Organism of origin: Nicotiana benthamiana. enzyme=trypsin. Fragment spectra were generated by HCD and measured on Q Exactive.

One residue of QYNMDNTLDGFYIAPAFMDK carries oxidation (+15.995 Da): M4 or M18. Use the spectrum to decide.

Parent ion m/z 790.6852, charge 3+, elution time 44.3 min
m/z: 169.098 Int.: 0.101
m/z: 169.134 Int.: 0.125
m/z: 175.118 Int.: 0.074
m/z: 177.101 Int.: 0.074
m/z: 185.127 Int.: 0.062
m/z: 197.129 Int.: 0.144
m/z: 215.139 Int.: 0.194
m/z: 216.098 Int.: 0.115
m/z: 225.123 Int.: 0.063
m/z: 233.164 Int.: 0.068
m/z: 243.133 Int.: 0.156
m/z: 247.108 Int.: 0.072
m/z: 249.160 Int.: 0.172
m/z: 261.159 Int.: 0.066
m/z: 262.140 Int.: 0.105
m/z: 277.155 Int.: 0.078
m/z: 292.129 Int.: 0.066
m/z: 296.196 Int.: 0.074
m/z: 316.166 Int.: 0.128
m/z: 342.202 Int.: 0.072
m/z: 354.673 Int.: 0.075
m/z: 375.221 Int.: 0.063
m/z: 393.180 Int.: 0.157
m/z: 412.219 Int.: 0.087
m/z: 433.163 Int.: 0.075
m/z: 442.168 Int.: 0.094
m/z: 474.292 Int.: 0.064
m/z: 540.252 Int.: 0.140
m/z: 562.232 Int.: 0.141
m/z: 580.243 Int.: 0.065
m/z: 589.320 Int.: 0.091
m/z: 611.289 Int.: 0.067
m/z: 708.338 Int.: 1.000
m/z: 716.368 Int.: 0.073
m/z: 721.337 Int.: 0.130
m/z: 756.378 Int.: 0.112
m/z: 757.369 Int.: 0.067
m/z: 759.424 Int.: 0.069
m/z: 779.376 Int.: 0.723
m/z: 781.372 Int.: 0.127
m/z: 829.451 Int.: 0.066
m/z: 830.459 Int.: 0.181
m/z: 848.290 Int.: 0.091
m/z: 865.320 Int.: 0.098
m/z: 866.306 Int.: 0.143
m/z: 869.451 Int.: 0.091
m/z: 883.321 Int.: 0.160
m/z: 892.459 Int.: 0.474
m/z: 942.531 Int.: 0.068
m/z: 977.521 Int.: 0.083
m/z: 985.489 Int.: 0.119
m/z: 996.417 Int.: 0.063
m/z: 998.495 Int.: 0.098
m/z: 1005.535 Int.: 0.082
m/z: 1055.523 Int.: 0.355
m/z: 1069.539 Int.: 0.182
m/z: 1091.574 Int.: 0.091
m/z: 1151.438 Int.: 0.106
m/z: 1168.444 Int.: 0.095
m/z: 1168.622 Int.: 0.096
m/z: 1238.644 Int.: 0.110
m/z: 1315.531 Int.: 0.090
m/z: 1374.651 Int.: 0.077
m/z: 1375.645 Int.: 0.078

y6 at 708.338, y7 at 779.376 and y8 at 892.459 can be matched with the modification on M4, but not with it on M18. Modification site M4, peptide QYNM(ox)DNTLDGFYIAPAFMDK.

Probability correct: 99%
What each peak is:
- y6, 708.338
- y7, 779.376
- y8, 892.459
- y9, 1055.523
- int(TL), 215.139
- int(YI-CO), 249.160
- b7, 883.321
- y3, 393.180
- int(TL-H2O), 197.129
- b7-NH3, 866.306
- int(PAFMD), 562.232
- y4, 540.252
- int(PAF), 316.166
- int(NT), 216.098
- b10-NH3, 1151.438
- y2, 262.140
- int(AP), 169.098
- b7-H2O, 865.320
- b10, 1168.444
- b11, 1315.531
- y12 isotope, 1375.645
- int(YI), 277.155
- y12, 1374.651
- y6^2, 354.673
- y5, 611.289
- b2, 292.129
- b8, 996.417
- int(IA), 185.127